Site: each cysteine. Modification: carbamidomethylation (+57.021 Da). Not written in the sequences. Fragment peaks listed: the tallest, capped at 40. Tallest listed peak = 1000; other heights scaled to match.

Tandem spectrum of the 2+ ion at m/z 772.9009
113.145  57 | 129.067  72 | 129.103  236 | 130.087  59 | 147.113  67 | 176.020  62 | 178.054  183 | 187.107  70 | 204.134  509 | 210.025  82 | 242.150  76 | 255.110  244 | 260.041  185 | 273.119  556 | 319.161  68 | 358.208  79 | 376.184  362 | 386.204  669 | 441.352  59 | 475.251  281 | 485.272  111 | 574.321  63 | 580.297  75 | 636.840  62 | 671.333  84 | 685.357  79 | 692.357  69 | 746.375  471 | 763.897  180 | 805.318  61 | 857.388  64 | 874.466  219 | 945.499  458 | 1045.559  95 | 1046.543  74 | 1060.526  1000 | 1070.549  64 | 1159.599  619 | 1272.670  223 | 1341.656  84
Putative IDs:
1. GSQLVDAKGDVVGDGK | very high
Mods: none | Elemental formula: C64H109N19O25 | Precursor mass error: +2.0 ppm | Matched intensity: 87% | Cleavages seen: 12 of 15 | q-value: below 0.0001 | Species: Pseudomonas aeruginosa | Order not fixed by the main ion series: G1-Q3, G9-D10
Assignments:
113.145  57 "unknown" | 129.067  72 "unknown" | 129.103  236 "y(1)-H2O" | 130.087  59 "y(1)-NH3" | 147.113  67 "y(1)" | 176.020  62 "unknown" | 178.054  183 "unknown" | 187.107  70 "y(2)-NH3" | 204.134  509 "y(2)" | 210.025  82 "unknown" | 242.150  76 "internal QL" | 255.110  244 "b(3)-H2O" | 260.041  185 "unknown" | 273.119  556 "b(3)" | 319.161  68 "y(3)" | 358.208  79 "a(4)" | 376.184  362 "y(4)" | 386.204  669 "b(4)" | 441.352  59 "unknown" | 475.251  281 "y(5)" | 485.272  111 "b(5)" | 574.321  63 "y(6)" | 580.297  75 "y(12)^2+" | 636.840  62 "y(13)^2+" | 671.333  84 "b(7)" | 685.357  79 "unknown" | 692.357  69 "y(14)-NH3^2+" | 746.375  471 "y(8)" | 763.897  180 "prec-H2O^2+" | 805.318  61 "unknown" | 857.388  64 "unknown" | 874.466  219 "y(9)" | 945.499  458 "y(10)" | 1045.559  95 "unknown" | 1046.543  74 "unknown" | 1060.526  1000 "y(11)" | 1070.549  64 "b(11)" | 1159.599  619 "y(12)" | 1272.670  223 "y(13)" | 1341.656  84 "b(14)"

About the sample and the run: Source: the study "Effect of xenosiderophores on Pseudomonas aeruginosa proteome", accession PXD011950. Origin (species): Pseudomonas aeruginosa PAO1. Proteolysis: trypsin. The mass spectrometer used for acquisition was Q Exactive.